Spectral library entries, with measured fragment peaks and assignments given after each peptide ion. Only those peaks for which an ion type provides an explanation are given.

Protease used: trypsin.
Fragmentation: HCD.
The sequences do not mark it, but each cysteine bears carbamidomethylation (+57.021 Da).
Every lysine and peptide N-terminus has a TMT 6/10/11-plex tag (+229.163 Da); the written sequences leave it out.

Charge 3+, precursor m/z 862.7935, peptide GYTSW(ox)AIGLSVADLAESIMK
143.117 | 8% <internal IG-CO>
157.132 | 5% <internal AI-CO>
159.112 | 13% <internal SV-CO>
171.112 | 6% <internal IG>
185.127 | 6% <internal AI>
187.107 | 10% <internal SV>
201.122 | 7% <internal LS>
230.169 | 42% <whole tag>
240.133 | 10% <internal GLS-H2O>
258.143 | 9% <internal GLS>
286.138 | 5% <internal VAD>
300.154 | 6% <internal ADL>
373.170 | 8% <internal SVAD>
376.273 | 59% <y1>
450.252 | 9% <b2>
507.313 | 84% <y2>
551.299 | 18% <b3>
610.335 | 5% <a4>
620.321 | 17% <b4-H2O>
620.395 | 24% <y3>
638.330 | 46% <b4>
707.427 | 43% <y4>
818.457 | 6% <y5-H2O>
822.392 | 7% <b5-H2O>
836.469 | 34% <y5>
840.402 | 40% <b5>
883.444 | 15% <a6>
893.428 | 10% <b6-H2O>
907.505 | 31% <y6>
911.439 | 100% <b6>
996.530 | 7% <a7>
1020.588 | 9% <y7>
1024.523 | 36% <b7>
1063.532 | 8% <b8-H2O>
1081.543 | 50% <b8>
1135.614 | 10% <y8>
1194.627 | 13% <b9>
1206.652 | 10% <y9>
1263.647 | 16% <b10-H2O>
1281.659 | 5% <b10>
Reliability: 90%

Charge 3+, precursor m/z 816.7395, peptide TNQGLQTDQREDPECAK
227.101 | 3% <internal PE>
230.169 | 44% <whole tag>
303.221 | 7% <a1>
331.216 | 10% <b1>
376.273 | 16% <y1>
417.221 | 3% <y5^2+>
445.258 | 10% <b2>
447.310 | 11% <y2>
529.233 | 30% <internal DQRE>
545.321 | 6% <a3>
573.315 | 11% <b3>
607.339 | 19% <y3>
630.336 | 16% <b4>
672.326 | 7% <y9-H2O^2+>
672.822 | 7% <y9-NH3^2+>
681.333 | 36% <y9^2+>
686.359 | 5% <b10^2+>
715.424 | 8% <a5>
736.380 | 7% <y4>
743.419 | 17% <b5>
750.879 | 4% <b11^2+>
799.881 | 7% <b12-NH3^2+>
808.391 | 57% <b12^2+>
810.735 | 3% <parent-H2O^3+>
811.066 | 7% <parent-NH3^3+>
833.432 | 100% <y5>
871.477 | 13% <b6>
938.450 | 3% <y14^2+>
948.458 | 6% <y6>
972.524 | 4% <b7>
1059.498 | 5% <y16^2+>
1069.540 | 3% <b8-H2O>
1070.525 | 6% <b8-NH3>
1077.501 | 4% <y7>
1087.550 | 39% <b8>
1598.751 | 3% <b12-NH3>
1615.773 | 4% <b12>
Reliability: 99%

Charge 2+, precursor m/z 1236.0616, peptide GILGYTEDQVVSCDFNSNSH
110.070 | 61% <imm H>
120.080 | 6% <imm F>
136.075 | 4% <imm Y>
156.075 | 100% <y1>
202.081 | 8% <internal NS>
225.097 | 21% <y2-H2O>
230.169 | 24% <whole tag>
231.096 | 3% <internal TE>
243.107 | 36% <y2>
244.091 | 5% <internal DQ>
248.068 | 5% <internal SC>
259.195 | 5% <a1>
262.117 | 3% <internal FN>
276.063 | 7% <internal CD>
287.190 | 31% <b1>
339.139 | 3% <y3-H2O>
340.123 | 6% <y3-NH3>
346.122 | 5% <internal TED>
357.149 | 10% <y3>
363.094 | 14% <internal SCD>
372.278 | 31% <a2>
400.273 | 47% <b2>
423.130 | 3% <internal CDF>
426.170 | 5% <y4-H2O>
427.154 | 5% <y4-NH3>
444.180 | 15% <y4>
462.162 | 3% <internal VSCD>
474.180 | 4% <internal TEDQ>
485.361 | 8% <a3>
510.160 | 3% <internal SCDF>
513.356 | 36% <b3>
541.195 | 8% <y5-NH3>
558.222 | 11% <y5>
570.376 | 38% <b4>
688.263 | 5% <y6-NH3>
705.289 | 8% <y6>
705.443 | 21% <a5>
733.438 | 40% <b5>
806.490 | 5% <a6>
816.475 | 4% <b6-H2O>
820.316 | 3% <y7>
834.484 | 20% <b6>
935.531 | 5% <a7>
963.323 | 3% <y8-NH3>
963.526 | 18% <b7>
1050.351 | 7% <y9-NH3>
1067.375 | 8% <y9>
1078.552 | 60% <b8>
1149.421 | 3% <y10-NH3>
1166.443 | 4% <y10>
1178.615 | 12% <a9>
1206.610 | 56% <b9>
1277.683 | 8% <a10>
1305.678 | 29% <b10>
1404.746 | 12% <b11>
Reliability: 99%

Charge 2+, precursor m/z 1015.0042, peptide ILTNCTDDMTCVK
133.042 | 3% <imm C(cam)>
230.169 | 100% <whole tag>
315.257 | 33% <a1>
343.252 | 54% <b1>
376.273 | 37% <y1>
428.340 | 5% <a2>
456.335 | 26% <b2>
475.341 | 11% <y2>
539.370 | 2% <b3-H2O>
557.381 | 15% <b3>
635.370 | 20% <y3>
643.430 | 3% <a4>
653.413 | 3% <b4-H2O>
671.424 | 10% <b4>
736.417 | 16% <y4>
803.457 | 6% <a5>
831.452 | 7% <b5>
867.455 | 24% <y5>
904.505 | 3% <a6>
932.499 | 3% <b6>
982.481 | 14% <y6>
1005.997 | 3% <parent-H2O^2+>
1006.493 | 5% <parent-NH3^2+>
1030.502 | 2% <b7-NH3>
1047.525 | 10% <b7>
1097.507 | 8% <y7>
1145.527 | 3% <b8-NH3>
1162.552 | 23% <b8>
1198.556 | 8% <y8>
1293.588 | 5% <b9>
1358.587 | 7% <y9>
1394.640 | 4% <b10>
1455.602 | 2% <y10-NH3>
1472.626 | 7% <y10>
1526.674 | 4% <a11>
1554.667 | 5% <b11>
1573.675 | 9% <y11>
1653.734 | 3% <b12>
1686.757 | 11% <y12>
Reliability: 99%